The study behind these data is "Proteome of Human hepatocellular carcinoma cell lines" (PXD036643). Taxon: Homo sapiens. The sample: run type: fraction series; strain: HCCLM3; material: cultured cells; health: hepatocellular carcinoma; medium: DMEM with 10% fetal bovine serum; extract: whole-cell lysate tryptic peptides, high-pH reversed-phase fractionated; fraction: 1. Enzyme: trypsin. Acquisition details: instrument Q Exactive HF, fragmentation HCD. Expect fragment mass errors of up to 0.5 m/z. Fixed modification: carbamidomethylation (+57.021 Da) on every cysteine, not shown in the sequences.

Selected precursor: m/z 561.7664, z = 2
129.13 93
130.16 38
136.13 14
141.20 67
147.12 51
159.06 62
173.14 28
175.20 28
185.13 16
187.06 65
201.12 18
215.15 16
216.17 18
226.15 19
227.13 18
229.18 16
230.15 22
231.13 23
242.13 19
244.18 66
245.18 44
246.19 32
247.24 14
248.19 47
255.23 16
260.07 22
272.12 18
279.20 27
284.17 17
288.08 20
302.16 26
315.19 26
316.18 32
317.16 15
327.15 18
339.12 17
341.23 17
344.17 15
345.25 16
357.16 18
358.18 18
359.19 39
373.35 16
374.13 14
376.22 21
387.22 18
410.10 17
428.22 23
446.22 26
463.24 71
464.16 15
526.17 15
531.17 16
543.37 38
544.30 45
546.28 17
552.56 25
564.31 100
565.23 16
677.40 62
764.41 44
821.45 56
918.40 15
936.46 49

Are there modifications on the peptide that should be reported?
Nope.

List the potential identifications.
  ADDGSLTSQTK 99%

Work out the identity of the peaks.
129.13 [y1-H2O], 147.12 [y1], 159.06 [a2], 187.06 [b2], 230.15 [y2-H2O], 231.13 [y2-NH3], 248.19 [y2], 284.17 [b3-H2O], 302.16 [b3], 359.19 [b4], 376.22 [y3], 428.22 [b5-H2O], 446.22 [b5 or y4-NH3], 463.24 [y4], 464.16 [y4 13C], 546.28 [y5-H2O], 564.31 [y5], 565.23 [y5 13C], 677.40 [y6], 764.41 [y7], 821.45 [y8], 936.46 [y9]

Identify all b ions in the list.
b2, b3 and b4.

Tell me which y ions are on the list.
y1, y2, y3, y4, y5, y6, y7, y8 and y9.

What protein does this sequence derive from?
E3 ubiquitin-protein ligase HECW2 (HECW2, Q9P2P5), residues 497 to 507.